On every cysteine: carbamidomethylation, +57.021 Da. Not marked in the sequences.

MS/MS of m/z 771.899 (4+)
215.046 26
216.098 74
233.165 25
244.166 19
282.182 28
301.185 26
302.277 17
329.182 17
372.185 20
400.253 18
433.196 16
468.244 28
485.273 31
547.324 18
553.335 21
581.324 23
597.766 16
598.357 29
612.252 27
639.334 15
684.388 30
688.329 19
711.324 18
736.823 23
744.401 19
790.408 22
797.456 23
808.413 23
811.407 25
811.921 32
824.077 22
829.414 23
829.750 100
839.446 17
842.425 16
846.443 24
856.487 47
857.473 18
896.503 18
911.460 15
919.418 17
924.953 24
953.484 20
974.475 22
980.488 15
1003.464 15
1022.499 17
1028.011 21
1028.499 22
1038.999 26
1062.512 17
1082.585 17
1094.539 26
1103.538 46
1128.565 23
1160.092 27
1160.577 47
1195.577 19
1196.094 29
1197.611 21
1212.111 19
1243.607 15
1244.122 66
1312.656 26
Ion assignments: [(244.17, "y2"), (301.19, "y3"), (400.25, "y4"), (547.32, "y5"), (684.39, "y6"), (797.46, "y7"), (1082.59, "y10"), (1197.61, "y11"), (1312.66, "y12"), (924.95, "y16^2"), (974.48, "y17^2"), (1039.00, "y18^2"), (1103.54, "y19^2"), (1160.09, "y20^2"), (1195.58, "y21^2"), (1244.12, "y22^2"), (829.75, "y22^3"), (485.27, "b5"), (598.36, "b6"), (1094.54, "y19-H2O^2"), (1212.11, "y22-CH4SO^2"), (468.24, "b5-NH3"), (581.32, "b6-NH3"), (216.10, "int TN"), (282.18, "int IPA"), (329.18, "int TNI"), (372.19, "int GVTN"), (639.33, "int PAIEEV")]
Candidates, best first:
1) IGVTNIPAIEEVNM(+15.99)FKN(+0.98)DGEVIHFVGPK: highly likely, 90%
2) IGVTNIPAIEEVN(+0.98)M(+15.99)FKNDGEVIHFVGPK: less likely, 5%
These differ only in where the modification sits.
Modifications: oxidation on M14 and deamidation on N17 | Formula: C139H218N34O43S | Backbone bonds with an ion: 17 of 27 | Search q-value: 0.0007 | Neutral mass: 3083.567 Da

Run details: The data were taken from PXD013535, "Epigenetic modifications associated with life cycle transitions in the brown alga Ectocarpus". The sample under study is from Ectocarpus siliculosus. Conditions of this sample: strain: Ec32; material: histones from isolated nuclei; extract: acid-extracted histones, SDS-PAGE gel band, protease digest. The sample was digested using trypsin. Acquisition details: instrument Q Exactive HF-X, fragmentation HCD.